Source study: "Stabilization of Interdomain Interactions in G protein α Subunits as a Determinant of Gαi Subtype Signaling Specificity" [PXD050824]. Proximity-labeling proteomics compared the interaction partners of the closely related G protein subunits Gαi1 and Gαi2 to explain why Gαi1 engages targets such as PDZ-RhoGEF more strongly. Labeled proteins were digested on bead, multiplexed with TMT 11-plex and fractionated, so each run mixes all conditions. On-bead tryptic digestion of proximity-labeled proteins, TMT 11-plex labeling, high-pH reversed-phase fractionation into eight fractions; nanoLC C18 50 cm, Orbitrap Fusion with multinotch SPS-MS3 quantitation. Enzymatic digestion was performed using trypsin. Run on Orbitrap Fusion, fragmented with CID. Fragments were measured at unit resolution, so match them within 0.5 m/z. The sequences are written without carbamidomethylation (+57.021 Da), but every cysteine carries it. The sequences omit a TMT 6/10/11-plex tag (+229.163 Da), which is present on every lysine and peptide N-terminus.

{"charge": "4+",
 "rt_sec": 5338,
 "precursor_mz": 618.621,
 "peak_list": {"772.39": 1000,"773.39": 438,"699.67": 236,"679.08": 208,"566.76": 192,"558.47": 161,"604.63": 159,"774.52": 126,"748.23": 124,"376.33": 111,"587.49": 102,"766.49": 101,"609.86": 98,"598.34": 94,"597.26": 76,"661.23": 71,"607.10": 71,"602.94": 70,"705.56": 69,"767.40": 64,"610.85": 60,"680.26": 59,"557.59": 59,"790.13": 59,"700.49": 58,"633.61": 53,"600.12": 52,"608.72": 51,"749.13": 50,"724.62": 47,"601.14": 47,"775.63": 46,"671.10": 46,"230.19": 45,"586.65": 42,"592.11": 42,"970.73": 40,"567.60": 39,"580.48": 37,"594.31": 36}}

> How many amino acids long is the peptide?
Residues: 13.

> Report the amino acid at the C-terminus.
Lysine, i.e. K.

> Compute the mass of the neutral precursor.
Computed: 2470.455 Da. Method: (m/z − 1.00728) × 4.

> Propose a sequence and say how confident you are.
ACISPKPQKPWDK [high]

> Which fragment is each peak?
376.33 is y1, 558.47 is b6²⁺, 604.63 is y9³⁺, 607.10 is b7²⁺, 679.08 is y7²⁺, 699.67 is b12³⁺

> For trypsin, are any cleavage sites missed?
Count: 0.

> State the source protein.
Tyrosine-protein kinase Lyn (LYN, P07948), residues 225 to 237.

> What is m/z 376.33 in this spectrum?
The peak at m/z 376.33 is assigned to y1, which represents the last residue (K), charge 1+.

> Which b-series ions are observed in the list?
b6, b7 and b12.